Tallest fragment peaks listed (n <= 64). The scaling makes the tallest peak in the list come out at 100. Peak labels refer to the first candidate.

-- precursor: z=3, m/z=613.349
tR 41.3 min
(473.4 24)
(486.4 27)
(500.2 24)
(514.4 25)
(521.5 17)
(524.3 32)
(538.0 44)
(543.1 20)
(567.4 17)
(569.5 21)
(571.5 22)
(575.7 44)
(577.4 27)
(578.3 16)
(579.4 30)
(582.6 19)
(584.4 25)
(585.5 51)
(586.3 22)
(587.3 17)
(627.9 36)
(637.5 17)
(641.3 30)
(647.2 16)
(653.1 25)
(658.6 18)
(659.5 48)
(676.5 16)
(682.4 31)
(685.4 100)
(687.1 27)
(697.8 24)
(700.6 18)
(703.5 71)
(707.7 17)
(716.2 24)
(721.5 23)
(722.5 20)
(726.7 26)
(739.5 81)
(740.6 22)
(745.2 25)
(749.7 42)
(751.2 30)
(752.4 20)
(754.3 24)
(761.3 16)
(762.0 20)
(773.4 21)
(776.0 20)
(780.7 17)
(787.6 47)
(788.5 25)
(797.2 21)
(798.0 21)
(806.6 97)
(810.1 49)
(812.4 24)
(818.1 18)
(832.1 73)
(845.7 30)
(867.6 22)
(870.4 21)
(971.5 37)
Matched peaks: y8^2+ = 486.4 | y4 = 524.3 | y14^3+ = 538.0 | y9^2+ = 543.1 | b5 = 584.4 | y11^2+ = 627.9 | b6 = 641.3 | y12^2+ = 685.4 | b13^2+ = 726.7 | y6 = 739.5 | y6 iso1 = 740.6 | y13^2+ = 749.7 | b7 = 754.3 | b14^2+ = 776.0 | y14^2+ = 806.6 | b8 = 867.6 | y7 = 870.4 | y8 = 971.5
Sequence: ILNKN[Deamidated]GLITMQSHVIR
Conf.: 0.98
Competing matches: -
PTMs: deamidation on N5
Chemical formula: C80H140N24O23S
Matched intensity: 37%
Bonds covered: 12 of 15
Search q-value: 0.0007
Protein match: General transcription factor 3C polypeptide 1 (GTF3C1, Q12789)
Position in protein: 215-230
Residues the ladder does not order: Q11-S12, I15-R16

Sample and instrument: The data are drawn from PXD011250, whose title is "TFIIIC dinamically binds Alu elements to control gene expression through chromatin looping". The biological source of the sample is Homo sapiens. Sample details: extract: chromatin immunoprecipitation, on-bead tryptic digest. The peptides come from proteins digested with trypsin. Acquisition details: instrument LTQ Orbitrap Velos, fragmentation CID. MS2 resolution: low (0.5 m/z tolerance).